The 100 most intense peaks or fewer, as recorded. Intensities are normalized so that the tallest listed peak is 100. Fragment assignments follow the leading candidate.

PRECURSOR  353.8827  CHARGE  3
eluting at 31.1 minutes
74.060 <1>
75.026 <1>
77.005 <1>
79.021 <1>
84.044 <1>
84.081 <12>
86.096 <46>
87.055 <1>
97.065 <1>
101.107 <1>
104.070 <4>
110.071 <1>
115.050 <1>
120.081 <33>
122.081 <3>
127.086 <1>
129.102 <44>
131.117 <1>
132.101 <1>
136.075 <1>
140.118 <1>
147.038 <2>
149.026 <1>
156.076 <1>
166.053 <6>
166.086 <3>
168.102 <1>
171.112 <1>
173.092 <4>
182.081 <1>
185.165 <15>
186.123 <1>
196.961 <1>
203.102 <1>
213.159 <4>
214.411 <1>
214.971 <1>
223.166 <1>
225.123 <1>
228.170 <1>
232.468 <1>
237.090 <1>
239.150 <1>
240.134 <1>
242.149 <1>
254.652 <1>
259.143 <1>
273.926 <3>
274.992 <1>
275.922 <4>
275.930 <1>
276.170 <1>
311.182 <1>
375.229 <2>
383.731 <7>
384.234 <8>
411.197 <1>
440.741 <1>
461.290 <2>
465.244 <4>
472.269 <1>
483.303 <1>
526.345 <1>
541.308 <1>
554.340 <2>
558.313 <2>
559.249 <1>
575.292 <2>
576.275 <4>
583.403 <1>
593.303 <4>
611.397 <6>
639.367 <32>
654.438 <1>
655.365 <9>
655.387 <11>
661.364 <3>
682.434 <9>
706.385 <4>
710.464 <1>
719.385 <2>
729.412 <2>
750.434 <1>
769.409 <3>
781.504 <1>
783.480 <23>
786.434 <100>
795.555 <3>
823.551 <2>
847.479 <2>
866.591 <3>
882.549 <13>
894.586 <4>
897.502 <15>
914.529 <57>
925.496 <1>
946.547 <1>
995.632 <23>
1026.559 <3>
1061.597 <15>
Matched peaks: 166.05 -> y1 +M[+15.9949], 237.09 -> y2 +A, 719.39 -> y7, 847.48 -> y8 +K, 946.55 -> y9 +V, 213.16 -> b2 +IV, 611.40 -> b6, 823.55 -> b8 +IV, 894.59 -> b9 +A, 173.09 -> y2-CH4SO, 655.39 -> y7-CH4SO, 783.48 -> y8-CH4SO, 882.55 -> y9-CH4SO, 185.17 -> a2, 583.40 -> a6, 795.56 -> a8, 866.59 -> a9, 84.08 -> imm. K-NH3, 86.10 -> imm. L/I, 101.11 -> imm. K
Possible identities:
  IVKGGRIVAM[+15.9949] (prob. 98%)
Chemical formula: C46H86N14O12S
Calculated monoisotopic mass: 1058.6270 Da
Mass error: -0.7 ppm
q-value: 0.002
Neutral mass: 1058.626 Da

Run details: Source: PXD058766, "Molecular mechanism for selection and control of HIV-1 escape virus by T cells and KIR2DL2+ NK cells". Species listed for the study: Homo sapiens and Human immunodeficiency virus 1. Conditions of this sample: strain: CD4.221-C*12:02; material: B lymphoblastoid cells; treatment: HIV-1 NL4-3 infection; genotype: virus wild type; time: 3 days post infection; extract: HLA class I peptides (W6/32 immunoprecipitation); fraction: even fraction pool. Prep note: protease digestion skipped. MS instrument: Q Exactive HF.